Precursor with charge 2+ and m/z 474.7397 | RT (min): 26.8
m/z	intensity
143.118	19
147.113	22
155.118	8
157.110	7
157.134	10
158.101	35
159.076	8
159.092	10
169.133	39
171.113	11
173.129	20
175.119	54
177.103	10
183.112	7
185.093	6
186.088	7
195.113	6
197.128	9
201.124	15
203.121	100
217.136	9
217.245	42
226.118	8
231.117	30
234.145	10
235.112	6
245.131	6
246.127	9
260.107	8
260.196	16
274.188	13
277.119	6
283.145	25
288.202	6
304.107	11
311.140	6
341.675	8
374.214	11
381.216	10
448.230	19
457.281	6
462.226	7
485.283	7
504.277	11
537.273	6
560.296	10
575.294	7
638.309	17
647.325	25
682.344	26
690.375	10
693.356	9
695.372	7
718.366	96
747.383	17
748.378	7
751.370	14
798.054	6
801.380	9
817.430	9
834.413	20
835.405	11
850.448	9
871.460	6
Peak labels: a_2 203.121, y_6 718.366, y_1 175.119, b_2 231.117, y_5 647.325, y_3 374.214, Imm-W 159.092, y_4 560.296, y_7 817.430, y_1-H2O 157.110
Proposed sequence: MVASWAQR
Certainty: 99%
Next best: nothing close
Modified residues: none
Elemental formula: C41H65N13O11S
Calculated monoisotopic mass: 947.4647 Da
Intensity explained: 35%
Cleavages seen: 6 of 7
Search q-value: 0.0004
Source protein: Ribosyldihydronicotinamide dehydrogenase [quinone] (NQO2, Q3SZT2)
Protein's organism: Bos taurus
Stretches of unproven order: A6-Q7

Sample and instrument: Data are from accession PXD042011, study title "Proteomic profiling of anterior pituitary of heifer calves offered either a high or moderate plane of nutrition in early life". Biological source: Bos taurus. The peptides come from proteins digested with trypsin. Data were collected with HCD fragmentation on Q Exactive HF.